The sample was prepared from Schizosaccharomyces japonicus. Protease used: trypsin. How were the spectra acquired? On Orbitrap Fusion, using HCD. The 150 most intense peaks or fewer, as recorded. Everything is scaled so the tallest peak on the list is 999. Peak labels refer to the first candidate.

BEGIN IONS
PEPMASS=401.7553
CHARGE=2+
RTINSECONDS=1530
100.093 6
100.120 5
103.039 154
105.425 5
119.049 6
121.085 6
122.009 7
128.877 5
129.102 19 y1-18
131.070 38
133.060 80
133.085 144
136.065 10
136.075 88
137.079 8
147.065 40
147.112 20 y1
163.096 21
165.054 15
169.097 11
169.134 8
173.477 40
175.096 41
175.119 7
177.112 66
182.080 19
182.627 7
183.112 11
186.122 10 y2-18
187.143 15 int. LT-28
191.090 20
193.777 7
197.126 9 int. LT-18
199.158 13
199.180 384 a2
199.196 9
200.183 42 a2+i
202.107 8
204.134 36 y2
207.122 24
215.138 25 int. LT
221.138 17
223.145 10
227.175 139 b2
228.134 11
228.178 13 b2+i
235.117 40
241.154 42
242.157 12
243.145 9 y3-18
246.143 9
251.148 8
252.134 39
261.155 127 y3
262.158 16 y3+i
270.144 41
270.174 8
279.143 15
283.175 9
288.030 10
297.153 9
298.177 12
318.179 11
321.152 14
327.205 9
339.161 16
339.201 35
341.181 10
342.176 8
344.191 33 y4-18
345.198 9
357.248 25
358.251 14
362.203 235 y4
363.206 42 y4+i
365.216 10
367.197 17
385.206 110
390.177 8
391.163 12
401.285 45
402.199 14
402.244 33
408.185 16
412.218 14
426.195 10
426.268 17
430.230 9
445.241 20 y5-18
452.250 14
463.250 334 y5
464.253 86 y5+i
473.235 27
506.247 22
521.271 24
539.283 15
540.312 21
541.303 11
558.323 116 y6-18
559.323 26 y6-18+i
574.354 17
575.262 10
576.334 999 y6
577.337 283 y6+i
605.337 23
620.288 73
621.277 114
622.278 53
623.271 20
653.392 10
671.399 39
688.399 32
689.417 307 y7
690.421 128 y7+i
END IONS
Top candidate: LLLTTGGK
Match confidence: almost certain
Mods: none
Precursor error: +0.1 ppm
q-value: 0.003
Protein match: 60S acidic ribosomal protein P2-alpha (rpp203, B6K1E5)
Residues: 8-15
Species: Schizosaccharomyces japonicus
Specificity: one end was not made by the enzyme